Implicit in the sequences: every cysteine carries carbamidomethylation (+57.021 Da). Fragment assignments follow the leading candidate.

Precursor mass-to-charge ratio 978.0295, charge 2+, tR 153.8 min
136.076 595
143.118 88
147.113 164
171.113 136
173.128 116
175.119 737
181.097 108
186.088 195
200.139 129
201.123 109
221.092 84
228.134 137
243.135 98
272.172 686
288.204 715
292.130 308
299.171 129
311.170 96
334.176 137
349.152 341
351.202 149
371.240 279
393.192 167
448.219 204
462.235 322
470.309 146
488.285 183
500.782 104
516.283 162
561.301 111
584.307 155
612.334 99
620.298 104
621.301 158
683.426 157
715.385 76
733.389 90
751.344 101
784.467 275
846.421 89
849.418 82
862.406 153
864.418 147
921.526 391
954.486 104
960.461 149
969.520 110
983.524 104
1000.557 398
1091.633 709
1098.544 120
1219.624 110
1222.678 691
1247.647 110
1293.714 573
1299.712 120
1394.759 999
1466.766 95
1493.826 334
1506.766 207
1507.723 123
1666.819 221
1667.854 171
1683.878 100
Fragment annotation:
mz,ion
175.119,y1 +R
272.172,y2 +P
371.240,y3 +V
470.309,y4 +V
683.426,y6 +NV
784.467,y7 +T
921.526,y8 +H
1091.633,y10 +IG
1222.678,y11 +M
1293.714,y12 +A
1394.759,y13 +T
1493.826,y14 +V
171.113,b2 +IG
334.176,b3 +Y
462.235,b4 +Q
561.301,b5 +V
733.389,b7 +TA
1683.878,b16
715.385,b7-H2O
846.421,b8-H2O
143.118,a2
969.520,parent-NH3++
173.128,int VT-CO
200.139,int QV-CO
201.123,int VT
221.092,int GY
228.134,int QV
292.130,int YQ
349.152,int GYQ
448.219,int GYQV
136.076,Y immonium
Match: IGYQVTAMIGHTNVVVPR
ID confidence: very high
Other candidates: none close
Modified residues: none
Mass error: -0.7 ppm
Matched intensity: 64%
Backbone bonds with an ion: 14 of 17
Protein's organism: Homo sapiens
Residues whose order the peaks leave open: I1-G2, I9-G10, N13-V14

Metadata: The analysed material came from Homo sapiens. Conditions of this sample: material: cell line; strain: OVCAR5. Proteins were proteolysed with trypsin. These are HCD spectra.